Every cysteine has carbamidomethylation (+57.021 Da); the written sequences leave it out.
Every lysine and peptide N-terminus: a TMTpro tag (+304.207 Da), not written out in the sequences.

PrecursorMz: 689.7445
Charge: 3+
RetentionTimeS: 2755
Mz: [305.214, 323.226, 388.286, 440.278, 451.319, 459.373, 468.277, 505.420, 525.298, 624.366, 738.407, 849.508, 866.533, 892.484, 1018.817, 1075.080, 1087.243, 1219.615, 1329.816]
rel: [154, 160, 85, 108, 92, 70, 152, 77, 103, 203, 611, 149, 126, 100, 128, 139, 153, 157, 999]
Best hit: YGVNPGPIVGTTRK - very high, 99%
Calculated mass: 2066.2134 Da
Error: -0.8 ppm
Explained intensity: 74%
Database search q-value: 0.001
Protein match: Lamina-associated polypeptide 2, isoform alpha (TMPO, P42166)
Residues: 127-140
Taxon: Homo sapiens
Measured neutral mass: 2066.212 Da
Residues whose order the peaks leave open: P5-G6, P7-V9, G10-R13
Matched peaks:
451.319  y1+ +K
866.533  y5+
1329.816  y10+
468.277  b1+ +Y
525.298  b2+ +G
624.366  b3+ +V
738.407  b4+ +N
892.484  b6+ +PG
849.508  y5-NH3+
440.278  a1+
305.214  intact tag

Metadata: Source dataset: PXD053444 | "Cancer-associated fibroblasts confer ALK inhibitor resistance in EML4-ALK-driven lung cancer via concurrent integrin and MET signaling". The sample material stems from Homo sapiens. Sample conditions: run type: fraction series; extract: whole proteome (no phospho-enrichment); tmt channels: vehicle (DMSO) or ALK inhibitor (AL1), monoculture or coculture with fibroblasts, 4 replicates each; fraction: 23. Proteins were digested with trypsin. Run on Q Exactive.